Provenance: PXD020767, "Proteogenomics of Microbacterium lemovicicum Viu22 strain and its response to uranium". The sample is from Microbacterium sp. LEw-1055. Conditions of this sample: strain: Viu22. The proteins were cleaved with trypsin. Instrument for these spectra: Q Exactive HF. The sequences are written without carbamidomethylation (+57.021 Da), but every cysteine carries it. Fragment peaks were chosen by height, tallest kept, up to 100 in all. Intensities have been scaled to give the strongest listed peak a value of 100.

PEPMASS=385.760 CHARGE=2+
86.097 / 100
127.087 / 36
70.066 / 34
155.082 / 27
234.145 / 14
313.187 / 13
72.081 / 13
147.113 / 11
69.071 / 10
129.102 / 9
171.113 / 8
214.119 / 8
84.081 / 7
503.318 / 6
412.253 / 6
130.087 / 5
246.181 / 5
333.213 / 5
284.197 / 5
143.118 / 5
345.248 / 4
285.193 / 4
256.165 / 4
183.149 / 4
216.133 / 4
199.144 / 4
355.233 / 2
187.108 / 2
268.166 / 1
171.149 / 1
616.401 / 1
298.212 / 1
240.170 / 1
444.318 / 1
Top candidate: IGGVVVVK - 90%; else LGGVVVVK - 10%
Mods: none
Elemental formula: C36H67N9O9
Explained intensity: 56%
Bond coverage: 5 of 7
Measured neutral mass: 769.505 Da
Residues whose order the peaks leave open: I1-G2, G3-V4
Ion assignments for the leading candidate: {"72.08": "immonium V", "84.08": "immonium K-17", "86.10": "immonium L/I", "129.10": "y1-18", "130.09": "y1-17", "143.12": "a2", "147.11": "y1", "171.11": "b2", "171.15": "int(VV-28)", "199.14": "int(VV)", "214.12": "int(GGV)", "246.18": "y2", "256.17": "int(GVV)", "298.21": "int(VVV)", "313.19": "int(GGVV)", "345.25": "y3", "355.23": "int(GVVV)", "444.32": "y4"}
Probable co-eluting peptide: GPIGLVSK, charge 2, m/z 385.74; its peaks: b2 155.08, y2 234.15, b3 268.17, y3 333.21, y5 503.32, y6 616.40